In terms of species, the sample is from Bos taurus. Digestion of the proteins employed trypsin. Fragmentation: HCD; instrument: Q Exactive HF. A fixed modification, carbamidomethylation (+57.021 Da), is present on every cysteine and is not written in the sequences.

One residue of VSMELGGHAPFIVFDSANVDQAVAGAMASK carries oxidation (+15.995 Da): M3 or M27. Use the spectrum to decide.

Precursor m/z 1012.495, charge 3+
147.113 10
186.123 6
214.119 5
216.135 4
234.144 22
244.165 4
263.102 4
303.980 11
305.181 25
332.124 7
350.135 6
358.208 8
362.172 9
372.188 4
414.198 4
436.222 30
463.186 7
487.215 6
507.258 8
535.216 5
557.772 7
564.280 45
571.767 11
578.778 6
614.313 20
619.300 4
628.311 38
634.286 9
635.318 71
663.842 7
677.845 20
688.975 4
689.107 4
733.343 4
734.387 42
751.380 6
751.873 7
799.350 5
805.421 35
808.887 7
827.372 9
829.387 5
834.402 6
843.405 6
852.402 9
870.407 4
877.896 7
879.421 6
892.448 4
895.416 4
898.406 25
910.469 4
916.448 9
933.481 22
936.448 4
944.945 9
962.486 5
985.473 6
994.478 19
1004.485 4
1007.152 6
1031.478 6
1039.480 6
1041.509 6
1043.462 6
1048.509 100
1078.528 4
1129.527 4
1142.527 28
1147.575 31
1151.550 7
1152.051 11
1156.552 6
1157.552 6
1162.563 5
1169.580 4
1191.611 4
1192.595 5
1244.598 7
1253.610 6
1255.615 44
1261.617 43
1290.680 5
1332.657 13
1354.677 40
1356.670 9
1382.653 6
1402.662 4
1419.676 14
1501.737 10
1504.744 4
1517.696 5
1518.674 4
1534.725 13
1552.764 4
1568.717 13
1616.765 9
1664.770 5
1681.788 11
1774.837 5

The answer is M3, corresponding to VSM[+15.9949]ELGGHAPFIVFDSANVDQAVAGAMASK. Supporting ion data: y6+ at 564.280, y7+ at 635.318 and y11+ at 1048.509. Fit: M3, not M27.

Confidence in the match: 0.99
Fragment matches: 147.113 is y1+ | 234.144 is y2+ | 305.181 is y3+ | 436.222 is y4+ | 507.258 is y5+ | 564.280 is y6+ | 635.318 is y7+ | 734.387 is y8+ | 805.421 is y9+ | 933.481 is y10+ | 1048.509 is y11+ | 1147.575 is y12+ | 1261.617 is y13+ | 1332.657 is y14+ | 1419.676 is y15+ | 1534.725 is y16+ | 1681.788 is y17+ | 463.186 is b4+ | 827.372 is b8+ | 898.406 is b9+ | 1142.527 is b11+ | 571.767 is b11++ | 1255.615 is b12+ | 628.311 is b12++ | 1354.677 is b13+ | 677.845 is b13++ | 1501.737 is b14+ | 751.380 is b14++ | 1616.765 is b15+ | 808.887 is b15++ | 852.402 is b16++ | 1774.837 is b17+ | 944.945 is b18++ | 994.478 is b19++ | 1151.550 is b22++ | 216.135 is y2-H2O+ | 916.448 is y10-NH3+ | 1031.478 is y11-NH3+ | 1244.598 is y13-NH3+ | 1402.662 is y15-NH3+ | 1517.696 is y16-NH3+ | 1664.770 is y17-NH3+ | 1078.528 is b11-CH4SO+ | 1191.611 is b12-CH4SO+ | 619.300 is b12-H2O++ | 1290.680 is b13-CH4SO+ | 843.405 is b16-H2O++ | 985.473 is b19-H2O++ | 870.407 is a9+ | 186.123 is internal-NV-CO | 214.119 is internal-NV | 263.102 is internal-FD | 332.124 is internal-FDS-H2O | 350.135 is internal-FDS | 362.172 is internal-VFD | 372.188 is internal-SANV | 414.198 is internal-VDQA | 1152.051 is b22++ isotope